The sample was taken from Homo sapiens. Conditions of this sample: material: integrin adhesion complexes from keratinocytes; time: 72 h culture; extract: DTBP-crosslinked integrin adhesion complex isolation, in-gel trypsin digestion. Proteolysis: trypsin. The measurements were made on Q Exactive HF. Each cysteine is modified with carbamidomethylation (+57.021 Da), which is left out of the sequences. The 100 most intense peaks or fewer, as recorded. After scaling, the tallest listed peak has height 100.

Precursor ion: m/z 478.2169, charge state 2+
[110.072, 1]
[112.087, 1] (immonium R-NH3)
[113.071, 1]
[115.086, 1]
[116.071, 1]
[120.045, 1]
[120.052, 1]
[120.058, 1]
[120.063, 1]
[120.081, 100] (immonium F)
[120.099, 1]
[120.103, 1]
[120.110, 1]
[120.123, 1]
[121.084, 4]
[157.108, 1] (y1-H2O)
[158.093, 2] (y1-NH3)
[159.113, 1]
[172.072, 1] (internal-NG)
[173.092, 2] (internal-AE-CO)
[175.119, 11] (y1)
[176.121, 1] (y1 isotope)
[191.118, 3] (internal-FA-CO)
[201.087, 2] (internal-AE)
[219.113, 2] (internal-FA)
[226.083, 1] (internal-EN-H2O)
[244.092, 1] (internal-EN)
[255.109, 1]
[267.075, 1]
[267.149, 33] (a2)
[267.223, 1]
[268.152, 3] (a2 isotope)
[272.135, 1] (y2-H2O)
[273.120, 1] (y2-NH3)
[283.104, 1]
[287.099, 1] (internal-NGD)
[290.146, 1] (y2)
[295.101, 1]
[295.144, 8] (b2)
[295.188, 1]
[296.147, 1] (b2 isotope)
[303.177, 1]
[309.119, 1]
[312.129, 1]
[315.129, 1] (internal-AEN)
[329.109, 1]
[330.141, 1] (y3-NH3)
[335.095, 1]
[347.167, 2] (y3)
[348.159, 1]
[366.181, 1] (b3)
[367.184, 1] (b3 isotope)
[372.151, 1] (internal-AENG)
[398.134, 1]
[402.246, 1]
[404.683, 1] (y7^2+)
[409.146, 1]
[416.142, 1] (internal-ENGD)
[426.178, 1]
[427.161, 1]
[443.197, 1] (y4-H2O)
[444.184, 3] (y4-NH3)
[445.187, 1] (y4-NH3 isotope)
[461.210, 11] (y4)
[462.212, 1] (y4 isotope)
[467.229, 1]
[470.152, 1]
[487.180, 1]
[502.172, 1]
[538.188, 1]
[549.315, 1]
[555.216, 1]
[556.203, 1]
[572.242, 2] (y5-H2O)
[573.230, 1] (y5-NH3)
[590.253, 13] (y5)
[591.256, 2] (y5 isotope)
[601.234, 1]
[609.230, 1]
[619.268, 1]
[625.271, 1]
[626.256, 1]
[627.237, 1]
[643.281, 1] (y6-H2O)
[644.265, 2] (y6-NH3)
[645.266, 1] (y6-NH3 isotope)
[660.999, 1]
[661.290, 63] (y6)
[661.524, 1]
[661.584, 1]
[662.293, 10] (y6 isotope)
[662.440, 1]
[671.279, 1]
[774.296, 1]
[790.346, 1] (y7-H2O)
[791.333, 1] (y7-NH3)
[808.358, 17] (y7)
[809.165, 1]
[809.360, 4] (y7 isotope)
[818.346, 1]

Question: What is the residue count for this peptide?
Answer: 8 residues.

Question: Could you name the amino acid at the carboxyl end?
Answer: Arginine, symbol R.

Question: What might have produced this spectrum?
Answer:
* FFAENGDR - high, 99%

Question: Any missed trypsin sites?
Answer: The peptide contains none.

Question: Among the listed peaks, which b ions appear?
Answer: b2 and b3.

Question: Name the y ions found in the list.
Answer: y1, y2, y3, y4, y5, y6 and y7.

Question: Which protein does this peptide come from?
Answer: Laminin subunit alpha-3 (LAMA3, Q16787), residues 2636 to 2643.